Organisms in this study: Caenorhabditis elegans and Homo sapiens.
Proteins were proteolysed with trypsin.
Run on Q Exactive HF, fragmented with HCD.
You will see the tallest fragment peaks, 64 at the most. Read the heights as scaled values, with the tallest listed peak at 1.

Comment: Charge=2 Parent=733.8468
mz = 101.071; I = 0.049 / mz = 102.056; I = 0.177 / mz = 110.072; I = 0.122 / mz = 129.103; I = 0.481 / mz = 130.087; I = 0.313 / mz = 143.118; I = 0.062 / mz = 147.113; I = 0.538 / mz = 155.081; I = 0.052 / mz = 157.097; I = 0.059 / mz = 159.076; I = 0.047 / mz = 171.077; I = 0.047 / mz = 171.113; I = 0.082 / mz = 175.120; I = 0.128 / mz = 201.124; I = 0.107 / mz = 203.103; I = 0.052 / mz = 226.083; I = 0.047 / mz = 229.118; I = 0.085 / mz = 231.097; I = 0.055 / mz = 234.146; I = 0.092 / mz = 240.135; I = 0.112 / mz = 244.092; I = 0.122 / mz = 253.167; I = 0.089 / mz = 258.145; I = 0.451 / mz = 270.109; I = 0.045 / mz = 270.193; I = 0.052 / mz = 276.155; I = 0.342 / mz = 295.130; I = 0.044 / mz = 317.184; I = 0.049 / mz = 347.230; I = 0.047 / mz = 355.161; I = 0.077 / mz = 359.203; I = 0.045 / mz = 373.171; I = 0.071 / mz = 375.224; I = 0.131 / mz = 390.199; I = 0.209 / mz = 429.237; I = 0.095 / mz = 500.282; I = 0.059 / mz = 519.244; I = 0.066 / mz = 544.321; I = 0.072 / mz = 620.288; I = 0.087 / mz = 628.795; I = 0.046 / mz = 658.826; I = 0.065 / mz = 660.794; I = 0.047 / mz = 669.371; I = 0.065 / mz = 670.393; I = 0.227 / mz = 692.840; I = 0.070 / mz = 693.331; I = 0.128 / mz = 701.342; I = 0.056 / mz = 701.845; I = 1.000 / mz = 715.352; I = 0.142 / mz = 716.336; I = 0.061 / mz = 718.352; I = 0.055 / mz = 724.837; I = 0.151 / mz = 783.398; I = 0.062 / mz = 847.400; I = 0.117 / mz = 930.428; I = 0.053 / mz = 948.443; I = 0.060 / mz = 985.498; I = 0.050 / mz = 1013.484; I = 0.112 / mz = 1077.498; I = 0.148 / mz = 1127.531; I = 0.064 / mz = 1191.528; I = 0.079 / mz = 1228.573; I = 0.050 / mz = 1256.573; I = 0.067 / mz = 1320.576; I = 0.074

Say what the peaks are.
147.113 -> y1+, 276.155 -> y2+, 390.199 -> y3+, 519.244 -> y4+, 620.288 -> y5+, 270.193 -> b2+, 500.282 -> b4+, 718.352 -> b6+, 847.400 -> b7+, 948.443 -> b8+, 1077.498 -> b9+, 1191.528 -> b10+, 1320.576 -> b11+, 660.794 -> b11++, 129.103 -> y1-H2O+, 130.087 -> y1-NH3+, 258.145 -> y2-H2O+, 373.171 -> y3-NH3+, 253.167 -> b2-NH3+, 783.398 -> b7-CH4SO+, 930.428 -> b8-H2O+, 1127.531 -> b10-CH4SO+, 1256.573 -> b11-CH4SO+, 701.845 -> prec-CH4SO++, 724.837 -> prec-H2O++, 102.056 -> Imm-E

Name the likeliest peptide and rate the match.
IRTEM(+15.99)AETENEK - 99%

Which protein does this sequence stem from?
Calcium-transporting ATPase (sca-1, G5EEK8, Caenorhabditis elegans), residues 237 to 248.

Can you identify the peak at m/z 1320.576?
At m/z 1320.576 the ion is b11+, which denotes the first 11 residues (IRTEMAETENE), charge 1+.